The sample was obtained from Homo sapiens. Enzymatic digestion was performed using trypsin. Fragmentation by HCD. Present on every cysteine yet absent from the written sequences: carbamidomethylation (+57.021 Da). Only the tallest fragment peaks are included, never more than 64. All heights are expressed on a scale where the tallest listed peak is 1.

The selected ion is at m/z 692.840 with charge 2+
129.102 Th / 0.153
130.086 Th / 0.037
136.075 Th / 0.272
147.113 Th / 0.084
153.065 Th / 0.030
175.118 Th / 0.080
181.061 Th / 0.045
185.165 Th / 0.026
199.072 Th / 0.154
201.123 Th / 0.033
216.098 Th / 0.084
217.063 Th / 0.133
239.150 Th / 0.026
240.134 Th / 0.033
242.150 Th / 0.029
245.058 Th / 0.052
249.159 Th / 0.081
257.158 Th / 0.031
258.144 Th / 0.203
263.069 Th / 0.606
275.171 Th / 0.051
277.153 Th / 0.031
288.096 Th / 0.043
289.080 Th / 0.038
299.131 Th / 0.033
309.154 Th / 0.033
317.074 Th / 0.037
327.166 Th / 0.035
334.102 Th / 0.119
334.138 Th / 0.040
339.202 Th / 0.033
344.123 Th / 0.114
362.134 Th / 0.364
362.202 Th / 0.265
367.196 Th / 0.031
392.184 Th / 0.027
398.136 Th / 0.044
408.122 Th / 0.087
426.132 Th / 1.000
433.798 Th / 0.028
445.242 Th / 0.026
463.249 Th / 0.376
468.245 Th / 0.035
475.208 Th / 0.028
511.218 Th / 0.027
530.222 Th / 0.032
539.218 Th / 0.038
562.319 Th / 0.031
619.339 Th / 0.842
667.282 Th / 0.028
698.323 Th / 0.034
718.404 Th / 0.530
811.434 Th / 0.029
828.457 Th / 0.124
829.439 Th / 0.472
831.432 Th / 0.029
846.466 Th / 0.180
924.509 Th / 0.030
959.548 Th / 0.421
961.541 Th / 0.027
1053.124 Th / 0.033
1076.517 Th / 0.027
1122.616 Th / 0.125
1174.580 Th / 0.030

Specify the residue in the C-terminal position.
K = lysine.

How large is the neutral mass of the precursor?
By the relation M = (m/z − 1.00728) × 2, M is 1383.665 Da.

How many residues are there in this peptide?
Residue count: 12.

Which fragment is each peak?
b3: 426.132
y6: 619.339
b2: 263.069
y7: 718.404
y8-NH3: 829.439
y9: 959.548
y4: 463.249
b3-CH4SO: 362.134
immonium Y: 136.075
y3: 362.202
y2-NH3: 258.144
y8: 846.466
b2-CH4SO: 199.072
y1-H2O: 129.102
y10: 1122.616
y8-H2O: 828.457
b3-H2O: 408.122
int. SQ: 216.098
y1: 147.113
int. YL-CO: 249.159
b2-H2O: 245.058
y2: 275.171
a3: 398.136
b4: 539.218
y1-NH3: 130.086
int. VT: 201.123
int. YL: 277.153
y5: 562.319
y2-H2O: 257.158
int. LQ: 242.150
a4: 511.218
y4-H2O: 445.242

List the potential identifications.
M(+15.99)DYLQVGVTSQK (prob. 99%)

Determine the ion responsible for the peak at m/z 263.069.
The ion b2 gives the peak at m/z 263.069; it corresponds to the first 2 residues (MD), charge 1+.

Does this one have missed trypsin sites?
Missed cleavages: none.

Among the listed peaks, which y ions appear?
y1, y2, y3, y4, y5, y6, y7, y8, y9 and y10.

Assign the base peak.
The annotation at m/z 426.132 is b3, which stands for the first 3 residues (MDY), charge 1+.